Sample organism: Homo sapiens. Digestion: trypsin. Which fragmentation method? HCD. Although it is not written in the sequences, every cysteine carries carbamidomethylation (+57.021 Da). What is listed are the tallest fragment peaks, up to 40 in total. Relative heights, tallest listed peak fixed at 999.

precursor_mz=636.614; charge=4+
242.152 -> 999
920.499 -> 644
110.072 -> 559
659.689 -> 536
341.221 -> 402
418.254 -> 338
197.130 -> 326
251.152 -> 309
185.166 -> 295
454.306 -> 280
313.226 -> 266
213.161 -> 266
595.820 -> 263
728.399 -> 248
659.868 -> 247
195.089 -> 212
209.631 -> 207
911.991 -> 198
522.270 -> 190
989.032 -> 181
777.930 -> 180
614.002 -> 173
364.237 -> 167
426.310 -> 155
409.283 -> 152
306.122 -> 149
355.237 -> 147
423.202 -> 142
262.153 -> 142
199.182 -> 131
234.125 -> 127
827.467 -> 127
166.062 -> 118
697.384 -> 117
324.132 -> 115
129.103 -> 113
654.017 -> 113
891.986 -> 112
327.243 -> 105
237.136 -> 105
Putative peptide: GALVLIHGEVVHKSKQNLSDRSR
Reliability: confident, 99%
Modifications: none; Formula: C109H187N37O33; Bonds covered: 13 of 22; Residues the ladder does not order: G1-L3, S14-D20, S22-R23
Fragment annotation:
m/z 262.153: y2 +SR
m/z 418.254: y3 +R
m/z 209.631: y3^2+
m/z 595.820: y10^2+
m/z 659.868: y11^2+ +K
m/z 728.399: y12^2+ +H
m/z 777.930: y13^2+ +V
m/z 827.467: y14^2+ +V
m/z 891.986: y15^2+ +E
m/z 920.499: y16^2+ +G
m/z 614.002: y16^3+
m/z 989.032: y17^2+ +H
m/z 659.689: y17^3+
m/z 697.384: y18^3+ +I
m/z 242.152: b3 +GAL
m/z 341.221: b4 +V
m/z 454.306: b5 +L
m/z 911.991: y16-NH3^2+
m/z 313.226: a4
m/z 426.310: a5
m/z 185.166: internal LV-CO
m/z 195.089: internal HG
m/z 213.161: internal LV
m/z 237.136: internal VH
m/z 251.152: internal IH
m/z 306.122: internal HGE-H2O
m/z 324.132: internal HGE
m/z 364.237: internal LIH
m/z 423.202: internal HGEV
m/z 110.072: imm H